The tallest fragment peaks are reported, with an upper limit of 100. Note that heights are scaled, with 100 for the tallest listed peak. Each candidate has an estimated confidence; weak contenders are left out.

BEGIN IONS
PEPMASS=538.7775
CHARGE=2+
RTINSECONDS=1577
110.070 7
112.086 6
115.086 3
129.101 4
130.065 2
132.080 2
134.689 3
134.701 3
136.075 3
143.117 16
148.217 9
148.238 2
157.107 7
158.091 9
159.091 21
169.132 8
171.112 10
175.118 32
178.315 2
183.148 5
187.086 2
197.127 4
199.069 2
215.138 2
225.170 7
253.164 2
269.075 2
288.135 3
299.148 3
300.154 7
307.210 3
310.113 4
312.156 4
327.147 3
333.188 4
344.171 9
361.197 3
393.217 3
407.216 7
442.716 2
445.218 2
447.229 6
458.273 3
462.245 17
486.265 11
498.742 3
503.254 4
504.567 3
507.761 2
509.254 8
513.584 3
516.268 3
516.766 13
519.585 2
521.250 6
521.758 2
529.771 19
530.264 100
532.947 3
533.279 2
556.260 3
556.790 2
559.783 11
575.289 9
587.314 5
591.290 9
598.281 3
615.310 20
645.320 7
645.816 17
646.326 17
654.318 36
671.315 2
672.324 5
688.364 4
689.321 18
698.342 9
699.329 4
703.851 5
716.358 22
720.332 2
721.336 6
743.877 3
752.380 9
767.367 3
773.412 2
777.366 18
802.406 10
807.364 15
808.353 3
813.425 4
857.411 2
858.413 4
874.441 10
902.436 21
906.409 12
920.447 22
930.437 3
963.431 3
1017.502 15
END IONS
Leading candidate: RLSEETWR, 0.99
Modifications: none
Share of listed intensity explained: 48%
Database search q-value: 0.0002
Precursor neutral mass: 1075.540 Da
Order not fixed by the main ion series: none
Ions assigned: {"112.086": "Imm-R-NH3", "157.107": "y1-H2O", "158.091": "y1-NH3", "159.091": "Imm-W", "175.118": "y1", "253.164": "b2-NH3", "288.135": "int(TW)", "344.171": "y2-NH3", "361.197": "y2", "442.716": "b7-H2O++", "445.218": "y3-NH3", "458.273": "a4", "462.245": "y3", "486.265": "b4", "529.771": "prec-H2O++", "530.264": "prec-NH3++", "587.314": "a5", "591.290": "y4", "598.281": "b5-NH3", "615.310": "b5", "688.364": "a6", "698.342": "b6-H2O", "699.329": "b6-NH3", "716.358": "b6", "720.332": "y5", "807.364": "y6", "874.441": "a7", "902.436": "b7", "920.447": "y7"}

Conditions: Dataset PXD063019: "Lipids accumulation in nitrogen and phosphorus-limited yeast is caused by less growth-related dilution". Species listed for the study: Yarrowia lipolytica and Rhodotorula toruloides. The sample: strain: IFO0880; material: cells; method: label-free data-dependent acquisition, Orbitrap Fusion Lumos. The proteins underwent trypsin digestion. The spectra were recorded with HCD fragmentation.